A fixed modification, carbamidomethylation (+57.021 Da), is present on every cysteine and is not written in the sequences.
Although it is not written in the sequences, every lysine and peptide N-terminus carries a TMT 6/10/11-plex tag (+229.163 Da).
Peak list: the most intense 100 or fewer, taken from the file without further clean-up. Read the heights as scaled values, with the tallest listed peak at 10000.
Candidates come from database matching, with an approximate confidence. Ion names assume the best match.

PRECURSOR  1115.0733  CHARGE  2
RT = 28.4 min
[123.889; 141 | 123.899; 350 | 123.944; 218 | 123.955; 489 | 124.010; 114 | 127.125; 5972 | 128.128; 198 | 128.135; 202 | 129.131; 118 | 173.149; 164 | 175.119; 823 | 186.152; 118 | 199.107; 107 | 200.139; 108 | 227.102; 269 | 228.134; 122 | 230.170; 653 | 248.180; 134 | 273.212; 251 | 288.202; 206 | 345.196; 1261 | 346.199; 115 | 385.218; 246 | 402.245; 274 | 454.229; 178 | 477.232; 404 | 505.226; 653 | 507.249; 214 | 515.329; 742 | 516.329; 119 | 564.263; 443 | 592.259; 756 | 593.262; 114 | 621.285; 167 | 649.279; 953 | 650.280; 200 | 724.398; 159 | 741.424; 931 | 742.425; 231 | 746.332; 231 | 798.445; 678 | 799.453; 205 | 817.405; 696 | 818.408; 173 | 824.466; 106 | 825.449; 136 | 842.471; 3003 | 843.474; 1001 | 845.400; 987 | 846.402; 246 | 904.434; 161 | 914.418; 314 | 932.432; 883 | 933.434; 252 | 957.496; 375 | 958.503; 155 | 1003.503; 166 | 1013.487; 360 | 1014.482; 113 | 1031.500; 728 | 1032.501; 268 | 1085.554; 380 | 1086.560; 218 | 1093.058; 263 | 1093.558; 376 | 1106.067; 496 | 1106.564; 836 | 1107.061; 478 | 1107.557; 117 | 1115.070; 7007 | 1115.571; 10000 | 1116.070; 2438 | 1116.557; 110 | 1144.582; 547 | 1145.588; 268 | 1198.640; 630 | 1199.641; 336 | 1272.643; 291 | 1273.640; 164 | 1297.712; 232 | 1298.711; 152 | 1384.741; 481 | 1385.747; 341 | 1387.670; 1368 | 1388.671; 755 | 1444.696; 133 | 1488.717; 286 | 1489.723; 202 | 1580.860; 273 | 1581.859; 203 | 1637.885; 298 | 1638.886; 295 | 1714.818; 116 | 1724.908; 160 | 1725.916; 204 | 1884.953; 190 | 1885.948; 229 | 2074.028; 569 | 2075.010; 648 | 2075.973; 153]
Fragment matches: 175.119 (y1 +R); 288.202 (y2 +L); 402.245 (y3 +N); 515.329 (y4 +I); 741.424 (y6 +PE); 842.471 (y7 +T); 957.496 (y8 +D); 1085.554 (y9 +Q); 1198.640 (y10 +L); 1297.712 (y11 +V); 1384.741 (y12 +S); 1580.860 (y14 +PV); 1637.885 (y15 +G); 1724.908 (y16 +S); 1884.953 (y17 +C); 345.196 (b1 +D); 505.226 (b2 +C); 592.259 (b3 +S); 649.279 (b4 +G); 746.332 (b5 +P); 845.400 (b6 +V); 932.432 (b7 +S); 1031.500 (b8 +V); 1144.582 (b9 +L); 1272.643 (b10 +Q); 1387.670 (b11 +D); 1488.717 (b12 +T); 1714.818 (b14 +PE); 385.218 (y3-NH3); 724.398 (y6-NH3); 824.466 (y7-H2O); 825.449 (y7-NH3); 914.418 (b7-H2O); 1013.487 (b8-H2O); 477.232 (a2); 564.263 (a3); 621.285 (a4); 817.405 (a6); 904.434 (a7); 1003.503 (a8); 1106.067 (precursor-H2O 2+); 1106.564 (precursor-NH3 2+); 1115.070 (precursor 2+); 199.107 (internal TP); 200.139 (internal IN-CO); 227.102 (internal PE); 228.134 (internal IN); 454.229 (internal PEIN); 230.170 (cleaved tag); 127.125 (reporter ion); 128.128 (reporter ion); 128.135 (reporter ion); 129.131 (reporter ion); 346.199 (b1 isotope); 516.329 (y4 isotope); 593.262 (b3 isotope); 650.280 (b4 isotope); 742.425 (y6 isotope); 818.408 (a6 isotope); 843.474 (y7 isotope); 846.402 (b6 isotope); 933.434 (b7 isotope); 958.503 (y8 isotope); 1014.482 (b8-H2O isotope); 1032.501 (b8 isotope); 1086.560 (y9 isotope); 1107.061 (precursor-NH3 2+ isotope); 1107.557 (precursor-NH3 2+ 2nd isotope); 1115.571 (precursor 2+ isotope); 1116.070 (precursor 2+ 2nd isotope); 1145.588 (b9 isotope); 1199.641 (y10 isotope); 1273.640 (b10 isotope); 1298.711 (y11 isotope); 1385.747 (y12 isotope); 1388.671 (b11 isotope); 1489.723 (b12 isotope); 1581.859 (y14 isotope); 1638.886 (y15 isotope); 1725.916 (y16 isotope); 1885.948 (y17 isotope)
Ranked matches:
#1 DCSGPVSVLQDTPEINLR: almost certain
Mods: only the fixed ones; Calculated mass: 2228.1310 Da; Share of listed intensity explained: 91%; Cleavages seen: 16 of 17; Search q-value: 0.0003; Precursor neutral mass: 2228.132 Da; Residues whose order the peaks leave open: P13-E14

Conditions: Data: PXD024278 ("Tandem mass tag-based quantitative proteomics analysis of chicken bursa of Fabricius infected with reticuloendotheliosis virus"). The analysed material came from Gallus gallus. Recorded for this sample: strain: specific-pathogen-free chicken; material: bursa of Fabricius; fraction: 8. Enzyme: trypsin. These are HCD spectra acquired on Q Exactive Plus.